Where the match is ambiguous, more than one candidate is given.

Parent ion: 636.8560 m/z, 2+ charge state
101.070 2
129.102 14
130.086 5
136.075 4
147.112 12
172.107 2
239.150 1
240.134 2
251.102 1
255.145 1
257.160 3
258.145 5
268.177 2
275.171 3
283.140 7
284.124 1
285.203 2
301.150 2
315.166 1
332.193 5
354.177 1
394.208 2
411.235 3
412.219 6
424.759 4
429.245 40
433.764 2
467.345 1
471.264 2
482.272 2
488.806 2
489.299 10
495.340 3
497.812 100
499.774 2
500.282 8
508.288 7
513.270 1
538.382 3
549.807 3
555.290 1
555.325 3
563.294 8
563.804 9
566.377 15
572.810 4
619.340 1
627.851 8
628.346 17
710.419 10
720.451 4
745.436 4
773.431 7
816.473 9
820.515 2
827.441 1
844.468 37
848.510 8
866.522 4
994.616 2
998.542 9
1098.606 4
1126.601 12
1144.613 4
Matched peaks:
- imm Q, 101.070
- y1-H2O, 129.102
- y1-NH3, 130.086
- imm Y, 136.075
- y1, 147.112
- a2, 251.102
- y2-H2O, 257.160
- y2-NH3, 258.145
- y2, 275.171
- internal-PGQ, 283.140
- internal-KR, 285.203
- y3-NH3, 315.166
- y3, 332.193
- internal-APGQ, 354.177
- y4-H2O, 411.235
- y4-NH3, 412.219
- y4, 429.245
- y8²⁺, 433.764
- b8²⁺, 471.264
- y9-NH3²⁺, 489.299
- internal-KRPI, 495.340
- y9²⁺, 497.812
- b9²⁺, 499.774
- y5, 500.282
- b10-NH3²⁺, 555.290
- y10²⁺, 555.325
- b4, 563.294
- b10²⁺, 563.804
- p-H2O²⁺, 627.851
- p-NH3²⁺, 628.346
- y7, 710.419
- a6, 745.436
- b6, 773.431
- a7, 816.473
- b7-NH3, 827.441
- b7, 844.468
- y8, 866.522
- y9, 994.616
- b9, 998.542
- a10, 1098.606
- b10, 1126.601
Leading candidate: YDKRPIAPGQK
ID confidence: 99%
Could also be: nothing close
Chemical formula: C57H93N17O16 | Theoretical neutral mass: 1271.6986 Da | Mass error: -0.9 ppm | Intensity explained: 84% | Neutral mass: 1271.697 Da | Order not shown by the fragments: P5-I6

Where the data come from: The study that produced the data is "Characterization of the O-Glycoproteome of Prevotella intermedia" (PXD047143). Source organism: Prevotella intermedia ATCC 25611 = DSM 20706. Sample details: strain: ATCC 25611. Cleavage enzyme: trypsin. MS used: Orbitrap Fusion Lumos.